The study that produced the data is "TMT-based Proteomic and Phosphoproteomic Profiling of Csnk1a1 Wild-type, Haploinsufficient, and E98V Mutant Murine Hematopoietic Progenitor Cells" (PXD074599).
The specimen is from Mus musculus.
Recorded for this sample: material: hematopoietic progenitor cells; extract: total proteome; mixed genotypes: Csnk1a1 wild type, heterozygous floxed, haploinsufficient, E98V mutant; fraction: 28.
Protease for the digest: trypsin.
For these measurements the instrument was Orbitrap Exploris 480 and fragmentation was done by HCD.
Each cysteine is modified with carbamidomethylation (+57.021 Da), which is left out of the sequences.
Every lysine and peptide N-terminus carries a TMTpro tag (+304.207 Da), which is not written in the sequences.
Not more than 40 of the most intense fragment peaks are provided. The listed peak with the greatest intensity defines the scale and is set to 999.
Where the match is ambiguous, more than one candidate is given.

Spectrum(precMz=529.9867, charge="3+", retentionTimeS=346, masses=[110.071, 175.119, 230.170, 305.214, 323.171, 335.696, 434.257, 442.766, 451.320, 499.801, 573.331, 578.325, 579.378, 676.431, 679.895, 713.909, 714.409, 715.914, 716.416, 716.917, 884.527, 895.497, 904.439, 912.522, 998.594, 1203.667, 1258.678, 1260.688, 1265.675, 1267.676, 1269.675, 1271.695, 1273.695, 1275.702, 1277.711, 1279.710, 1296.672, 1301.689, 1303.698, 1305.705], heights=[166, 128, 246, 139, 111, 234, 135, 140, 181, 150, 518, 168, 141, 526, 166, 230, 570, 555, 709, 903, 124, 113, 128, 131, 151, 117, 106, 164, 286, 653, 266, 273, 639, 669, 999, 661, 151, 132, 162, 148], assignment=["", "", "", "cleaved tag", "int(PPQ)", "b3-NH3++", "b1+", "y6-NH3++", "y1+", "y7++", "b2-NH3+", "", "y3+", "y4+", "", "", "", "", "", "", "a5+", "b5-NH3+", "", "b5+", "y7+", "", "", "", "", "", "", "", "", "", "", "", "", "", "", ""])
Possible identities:
- ERPPQPGAK - 99%
Elemental formula: C58[13C]14H120N16[15N]4O19; Matched intensity: 23%; Cleavages seen: 5 of 8; Taxon: Mus musculus; Observed mass: 1586.938 Da